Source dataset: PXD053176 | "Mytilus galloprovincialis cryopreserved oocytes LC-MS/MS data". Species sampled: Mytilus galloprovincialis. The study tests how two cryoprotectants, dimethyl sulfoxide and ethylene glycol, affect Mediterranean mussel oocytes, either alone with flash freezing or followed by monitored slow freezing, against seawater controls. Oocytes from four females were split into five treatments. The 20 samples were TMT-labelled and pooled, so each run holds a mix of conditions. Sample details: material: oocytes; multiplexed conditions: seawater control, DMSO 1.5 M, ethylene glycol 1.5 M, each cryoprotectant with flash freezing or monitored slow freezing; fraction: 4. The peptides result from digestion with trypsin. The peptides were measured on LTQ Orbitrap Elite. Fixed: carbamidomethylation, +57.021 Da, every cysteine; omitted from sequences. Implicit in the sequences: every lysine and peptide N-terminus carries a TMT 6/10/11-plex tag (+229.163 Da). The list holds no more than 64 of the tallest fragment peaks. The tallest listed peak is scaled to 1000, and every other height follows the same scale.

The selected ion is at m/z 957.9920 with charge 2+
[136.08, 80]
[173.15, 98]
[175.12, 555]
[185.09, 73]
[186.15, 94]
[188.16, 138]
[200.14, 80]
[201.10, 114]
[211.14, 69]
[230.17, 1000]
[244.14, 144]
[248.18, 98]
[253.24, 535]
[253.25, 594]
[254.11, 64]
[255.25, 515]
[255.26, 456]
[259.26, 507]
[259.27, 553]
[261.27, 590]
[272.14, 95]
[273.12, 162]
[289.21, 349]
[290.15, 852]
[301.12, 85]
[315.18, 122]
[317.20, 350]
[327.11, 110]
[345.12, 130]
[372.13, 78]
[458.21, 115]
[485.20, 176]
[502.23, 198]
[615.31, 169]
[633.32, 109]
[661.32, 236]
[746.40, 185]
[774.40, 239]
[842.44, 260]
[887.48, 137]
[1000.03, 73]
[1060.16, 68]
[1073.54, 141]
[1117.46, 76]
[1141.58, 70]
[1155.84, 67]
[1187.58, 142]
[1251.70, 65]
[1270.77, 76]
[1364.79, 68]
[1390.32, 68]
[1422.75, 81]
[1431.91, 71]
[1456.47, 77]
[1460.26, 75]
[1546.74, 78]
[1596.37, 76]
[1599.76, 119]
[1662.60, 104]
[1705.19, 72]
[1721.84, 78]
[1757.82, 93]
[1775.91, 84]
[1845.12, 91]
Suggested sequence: SPSCLLADNILPDDR - high
PTMs: only the fixed ones | Share of listed intensity explained: 46% | Bond coverage: 10 of 14 | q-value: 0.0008 | From protein: Vitellogenin (MGAL_10B083961, A0A8B6F3S5) | Protein positions: 2423-2437 | Taxon: Mytilus galloprovincialis | Observed mass: 1913.969 Da | Residues the ladder does not order: P2-C4, A7-D8, P12-D13
Peak identities: y1 at 175.12, whole tag at 230.17, y2-H2O at 272.14, y2-NH3 at 273.12, a1 at 289.21, y2 at 290.15, internal ADN at 301.12, b1 at 317.20, internal PSC-H2O at 327.11, internal PSC at 345.12, internal PSCL at 458.21, y4-NH3 at 485.20, y4 at 502.23, y5 at 615.31, a4 at 633.32, b4 at 661.32, a5 at 746.40, b5 at 774.40, y7 at 842.44, b6 at 887.48, y10 at 1141.58, b9 at 1187.58